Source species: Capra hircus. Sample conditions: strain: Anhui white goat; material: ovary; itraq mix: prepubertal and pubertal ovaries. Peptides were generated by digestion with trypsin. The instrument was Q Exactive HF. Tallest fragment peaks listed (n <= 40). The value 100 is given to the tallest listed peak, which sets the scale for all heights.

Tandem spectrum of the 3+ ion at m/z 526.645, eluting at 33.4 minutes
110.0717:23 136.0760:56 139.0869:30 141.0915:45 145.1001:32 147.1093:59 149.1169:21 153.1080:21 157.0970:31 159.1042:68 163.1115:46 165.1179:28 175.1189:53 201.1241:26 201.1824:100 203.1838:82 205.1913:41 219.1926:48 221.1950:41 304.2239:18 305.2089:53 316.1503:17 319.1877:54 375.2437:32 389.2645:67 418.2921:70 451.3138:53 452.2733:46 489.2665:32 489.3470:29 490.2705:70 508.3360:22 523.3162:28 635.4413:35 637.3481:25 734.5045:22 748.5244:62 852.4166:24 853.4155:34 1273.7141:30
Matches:
1. (itraq8)-FAYDGLK(itraq8)R, probability 90%
Mods: an iTRAQ 8-plex tag on the N-terminus and an iTRAQ 8-plex tag on K7
Elemental formula: C59[13C]14H116N18[15N]2O18
Share of listed intensity explained: 15%
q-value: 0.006
Precursor neutral mass: 1576.913 Da
Fragment ions:
136.08 → Y immonium
175.12 → y1
389.26 → y4^2
452.27 → b1
523.32 → b2